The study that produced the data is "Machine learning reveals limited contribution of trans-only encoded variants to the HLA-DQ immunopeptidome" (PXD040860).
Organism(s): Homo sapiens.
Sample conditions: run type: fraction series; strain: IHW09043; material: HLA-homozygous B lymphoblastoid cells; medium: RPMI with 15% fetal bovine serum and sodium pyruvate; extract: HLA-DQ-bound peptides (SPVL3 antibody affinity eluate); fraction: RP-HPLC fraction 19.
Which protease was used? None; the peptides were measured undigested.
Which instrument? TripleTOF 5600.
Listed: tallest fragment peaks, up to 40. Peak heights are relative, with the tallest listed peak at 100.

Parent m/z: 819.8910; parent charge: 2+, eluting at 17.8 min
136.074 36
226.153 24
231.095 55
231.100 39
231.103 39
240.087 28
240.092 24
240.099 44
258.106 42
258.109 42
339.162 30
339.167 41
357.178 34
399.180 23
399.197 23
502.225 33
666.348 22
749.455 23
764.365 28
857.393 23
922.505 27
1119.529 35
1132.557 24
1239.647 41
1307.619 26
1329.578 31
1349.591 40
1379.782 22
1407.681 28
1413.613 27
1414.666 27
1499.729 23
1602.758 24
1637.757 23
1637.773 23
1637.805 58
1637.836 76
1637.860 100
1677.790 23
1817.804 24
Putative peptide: EQVYYVGHSQGTTIG
Confidence: 90%
Mods: none | Theoretical neutral mass: 1637.7686 Da | Share of listed intensity explained: 25% | Bond coverage: 4 of 14 | Protein: Lysosomal acid lipase/cholesteryl ester hydrolase (LIPA, P38571) | Residues: 166-180 | Species: Homo sapiens | Measured neutral mass: 1637.767 Da
Assigned peaks:
  240.10 b2-H2O
  258.11 b2
  339.17 b3-H2O
  1349.59 b12
  136.07 Y immonium
  1119.53 y11
  357.18 b3
  502.23 b4-H2O
  764.37 b6-H2O